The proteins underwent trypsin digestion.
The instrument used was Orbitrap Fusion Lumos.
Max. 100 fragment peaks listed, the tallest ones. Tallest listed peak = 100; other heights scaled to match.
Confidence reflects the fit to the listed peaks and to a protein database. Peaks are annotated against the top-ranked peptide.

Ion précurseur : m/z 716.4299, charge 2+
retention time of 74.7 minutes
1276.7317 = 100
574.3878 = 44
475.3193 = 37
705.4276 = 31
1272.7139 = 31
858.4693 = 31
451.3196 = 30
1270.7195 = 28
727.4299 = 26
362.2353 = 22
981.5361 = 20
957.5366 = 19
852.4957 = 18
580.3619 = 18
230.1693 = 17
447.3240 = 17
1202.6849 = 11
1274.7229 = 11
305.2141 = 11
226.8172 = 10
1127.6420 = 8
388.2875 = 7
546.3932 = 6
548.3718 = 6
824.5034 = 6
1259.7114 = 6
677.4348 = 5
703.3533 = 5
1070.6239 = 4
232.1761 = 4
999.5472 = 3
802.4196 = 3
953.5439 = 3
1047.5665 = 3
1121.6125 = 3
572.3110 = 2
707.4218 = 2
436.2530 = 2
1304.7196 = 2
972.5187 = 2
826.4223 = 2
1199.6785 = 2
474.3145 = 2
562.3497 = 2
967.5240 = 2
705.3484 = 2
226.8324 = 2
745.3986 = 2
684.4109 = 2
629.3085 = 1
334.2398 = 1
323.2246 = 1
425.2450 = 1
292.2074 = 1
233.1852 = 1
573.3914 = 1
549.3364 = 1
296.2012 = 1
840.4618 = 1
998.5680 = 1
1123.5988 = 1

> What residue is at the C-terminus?
Lysine [K].

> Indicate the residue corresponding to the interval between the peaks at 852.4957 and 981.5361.
The two peaks differ by 129.0404; this matches glutamate (E), residue mass 129.0426.

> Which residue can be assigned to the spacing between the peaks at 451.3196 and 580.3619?
The match is glutamate (E): gap 129.0423, residue mass 129.0426.

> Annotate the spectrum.
* 451.3196 = y1 +K[TMTpro]
* 580.3619 = y2 +E
* 727.4299 = y3 +F
* 858.4693 = y4 +M
* 957.5366 = y5 +V
* 1070.6239 = y6 +I
* 362.2353 = b1 +[TMTpro]-G
* 475.3193 = b2 +I
* 574.3878 = b3 +V
* 705.4276 = b4 +M
* 852.4957 = b5 +F
* 981.5361 = b6 +E
* 562.3497 = y2-H2O
* 840.4618 = y4-H2O
* 334.2398 = a1
* 447.3240 = a2
* 546.3932 = a3
* 677.4348 = a4
* 824.5034 = a5
* 953.5439 = a6
* 707.4218 = precursor-H2O++
* 305.2141 = intact tag

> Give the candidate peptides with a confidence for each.
[TMTpro]-GIVMFEK[TMTpro]
Conf.: 0.99

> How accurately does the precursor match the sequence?
Expected m/z 716.4299; deviation 0.0 ppm.

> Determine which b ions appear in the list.
b1, b2, b3, b4, b5 and b6.

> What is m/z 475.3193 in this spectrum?
The peak at m/z 475.3193 belongs to b2, i.e. the first 2 residues (GI), charge 1+.